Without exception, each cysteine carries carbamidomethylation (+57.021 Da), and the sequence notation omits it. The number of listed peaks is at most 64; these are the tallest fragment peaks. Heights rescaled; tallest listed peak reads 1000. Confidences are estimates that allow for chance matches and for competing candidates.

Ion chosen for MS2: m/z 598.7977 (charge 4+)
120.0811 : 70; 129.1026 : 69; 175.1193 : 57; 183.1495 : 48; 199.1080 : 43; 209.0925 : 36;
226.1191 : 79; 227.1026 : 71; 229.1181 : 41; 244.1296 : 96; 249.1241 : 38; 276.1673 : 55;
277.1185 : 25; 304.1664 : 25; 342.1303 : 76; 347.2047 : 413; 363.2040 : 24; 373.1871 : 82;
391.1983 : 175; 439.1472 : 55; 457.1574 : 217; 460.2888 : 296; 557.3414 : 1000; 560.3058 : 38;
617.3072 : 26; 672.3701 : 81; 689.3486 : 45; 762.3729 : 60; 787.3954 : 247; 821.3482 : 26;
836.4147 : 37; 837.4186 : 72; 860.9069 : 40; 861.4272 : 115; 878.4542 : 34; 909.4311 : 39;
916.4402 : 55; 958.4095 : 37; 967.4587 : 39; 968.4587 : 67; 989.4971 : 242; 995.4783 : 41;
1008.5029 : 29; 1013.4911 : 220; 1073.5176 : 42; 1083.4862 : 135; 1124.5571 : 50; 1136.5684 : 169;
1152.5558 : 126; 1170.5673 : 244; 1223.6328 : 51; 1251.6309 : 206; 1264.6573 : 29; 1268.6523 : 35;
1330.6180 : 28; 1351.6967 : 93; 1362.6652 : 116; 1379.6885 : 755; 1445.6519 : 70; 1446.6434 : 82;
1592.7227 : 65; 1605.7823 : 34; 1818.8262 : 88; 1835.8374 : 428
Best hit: DKFPNYLHHVQPEDDPLATR
How sure: 0.98
Elemental formula: C107H158N30O33
Calculated mass: 2391.1608 Da
Bonds covered: 14 of 19
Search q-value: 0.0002
Neutral mass: 2391.162 Da
Stretches of unproven order: D1-K2, P4-H8
Fragment matches: y1 at 175.1193, y2 at 276.1673, y3 at 347.2047, y4 at 460.2888, y5 at 557.3414, y6 at 672.3701, y7 at 787.3954, y8 at 916.4402, y9 at 1013.4911, y12 2+ at 689.3486, b2 at 244.1296, b3 at 391.1983, b9 at 1152.5558, b10 at 1251.6309, b11 at 1379.6885, b13 at 1605.7823, b14 2+ at 860.9069, b15 at 1835.8374, y9-H2O at 995.4783, b2-H2O at 226.1191, b2-NH3 at 227.1026, b3-H2O at 373.1871, b10-H2O 2+ at 617.3072, b11-NH3 at 1362.6652, b15-NH3 at 1818.8262, a3 at 363.2040, a10 at 1223.6328, a11 at 1351.6967, internal PED at 342.1303, internal PEDD at 457.1574, internal PNYLHH at 762.3729, F immonium at 120.0811

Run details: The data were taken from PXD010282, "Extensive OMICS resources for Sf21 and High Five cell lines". The study's record names Spodoptera frugiperda and Trichoplusia ni. The enzyme used for digestion was trypsin. Fragment peaks have been charge-reduced to 1+ wherever their charge could be determined.